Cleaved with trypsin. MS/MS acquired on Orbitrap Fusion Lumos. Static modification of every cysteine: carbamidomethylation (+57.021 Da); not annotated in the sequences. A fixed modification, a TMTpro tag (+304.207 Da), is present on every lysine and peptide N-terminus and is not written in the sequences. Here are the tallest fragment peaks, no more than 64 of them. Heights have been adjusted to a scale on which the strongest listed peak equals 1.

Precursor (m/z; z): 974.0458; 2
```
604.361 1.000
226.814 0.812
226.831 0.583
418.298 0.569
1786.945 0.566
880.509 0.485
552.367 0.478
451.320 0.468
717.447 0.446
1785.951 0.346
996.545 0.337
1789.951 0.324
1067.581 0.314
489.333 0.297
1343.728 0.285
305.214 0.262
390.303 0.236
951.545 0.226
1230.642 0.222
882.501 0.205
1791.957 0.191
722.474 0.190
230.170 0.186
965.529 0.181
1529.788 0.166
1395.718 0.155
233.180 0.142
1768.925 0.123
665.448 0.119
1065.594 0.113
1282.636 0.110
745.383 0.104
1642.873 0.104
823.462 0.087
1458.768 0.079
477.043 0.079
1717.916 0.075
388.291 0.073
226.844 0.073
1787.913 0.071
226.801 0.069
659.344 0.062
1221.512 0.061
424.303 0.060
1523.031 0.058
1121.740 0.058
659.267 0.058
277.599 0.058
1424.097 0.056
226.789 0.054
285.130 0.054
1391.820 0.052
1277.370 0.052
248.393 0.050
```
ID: IADIYANCGITK
Confidence: 0.99
Modified residues: only the fixed ones | Formula: C74[13C]14H145N17[15N]4O25S | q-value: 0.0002
Labelled peaks: {"305.214": "tag ion", "390.303": "a1", "418.298": "b1", "451.320": "y1", "489.333": "b2", "552.367": "y2", "604.361": "b3", "665.448": "y3", "717.447": "b4", "722.474": "y4", "880.509": "b5", "882.501": "y5", "951.545": "b6", "965.529": "prec-NH3^2+", "996.545": "y6", "1065.594": "b7", "1067.581": "y7", "1230.642": "y8", "1282.636": "b9", "1343.728": "y9", "1395.718": "b10", "1458.768": "y10", "1529.788": "y11"}